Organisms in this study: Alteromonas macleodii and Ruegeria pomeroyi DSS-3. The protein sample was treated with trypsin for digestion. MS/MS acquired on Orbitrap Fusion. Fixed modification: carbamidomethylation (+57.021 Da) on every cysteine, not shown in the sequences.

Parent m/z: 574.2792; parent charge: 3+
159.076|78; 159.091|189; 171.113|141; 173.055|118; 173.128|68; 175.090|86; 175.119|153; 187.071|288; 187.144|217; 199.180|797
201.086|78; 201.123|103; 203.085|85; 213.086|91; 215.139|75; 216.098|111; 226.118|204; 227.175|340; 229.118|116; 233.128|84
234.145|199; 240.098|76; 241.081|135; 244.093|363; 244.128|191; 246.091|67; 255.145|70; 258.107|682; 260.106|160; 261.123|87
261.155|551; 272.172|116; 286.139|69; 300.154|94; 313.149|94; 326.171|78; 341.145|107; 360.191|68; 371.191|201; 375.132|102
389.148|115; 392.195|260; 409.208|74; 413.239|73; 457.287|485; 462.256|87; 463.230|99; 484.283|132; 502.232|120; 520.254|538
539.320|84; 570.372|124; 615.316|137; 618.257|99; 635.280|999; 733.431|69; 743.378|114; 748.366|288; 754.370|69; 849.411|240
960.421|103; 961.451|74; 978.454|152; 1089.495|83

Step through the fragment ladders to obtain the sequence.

The precursor at m/z 574.2792 with charge 3+ has a neutral mass of 1719.816 Da.

y series, reading in from the C-terminus, initial value water plus a proton (19.018):
y2 261.155: +242.137 = possibly E + L/I, or K + N (order not shown)
y3 392.195: +131.040 = M
y4 463.230: +71.035 = A
y5 520.254: +57.024 = G
y6 635.280: +115.026 = D
y7 748.366: +113.086 = L/I
y8 849.411: +101.045 = T
y9 978.454: +129.043 = E
Gap from the last y ion to MH+: 742.37 = a stretch of undetermined residues

Reading from the N-terminal end, the b series starts at a proton (1.007):
b2 227.175: +226.168 = maybe L/I + L/I
b(n) 413.239: +186.064 = possibly W, or A + D, or E + G (order not shown)
b(n) 615.316: +202.077 = possibly A + M, or D + S, or T + T (order not shown)
b(n) 743.378: +128.062 = Q

Sequence with mass gaps: {226.168}{186.064}{202.077}QETLDGAM{242.137}. L is written for L/I.

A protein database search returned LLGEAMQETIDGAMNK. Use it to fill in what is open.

226.168: LL, 226.168 by calculation
186.064: GE, 186.064 by calculation
202.077: AM, 202.078 by calculation
242.137: NK, 242.138 by calculation
The whole peptide comes to 1719.817 Da, against 1719.816 measured.

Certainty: almost certain, 99%
Peak annotations: [(261.155, "y2"), (392.195, "y3"), (463.230, "y4"), (520.254, "y5"), (635.280, "y6"), (748.366, "y7"), (849.411, "y8"), (978.454, "y9"), (227.175, "b2"), (413.239, "b4"), (615.316, "b6"), (743.378, "b7"), (244.128, "y2-NH3"), (618.257, "y6-NH3"), (1089.495, "y10-NH3"), (199.180, "a2"), (159.076, "int. GE-CO"), (171.113, "int. LG"), (173.055, "int. DG"), (175.090, "int. AM-CO"), (187.071, "int. GE"), (187.144, "int. TI-CO"), (201.086, "int. EA"), (201.123, "int. ID-CO"), (203.085, "int. AM"), (215.139, "int. TI"), (229.118, "int. ID"), (240.098, "int. QE-H2O"), (244.093, "int. DGA"), (246.091, "int. MN"), (258.107, "int. QE"), (260.106, "int. MQ"), (286.139, "int. IDG"), (300.154, "int. LGE"), (371.191, "int. LGEA"), (375.132, "int. DGAM"), (389.148, "int. MQE")]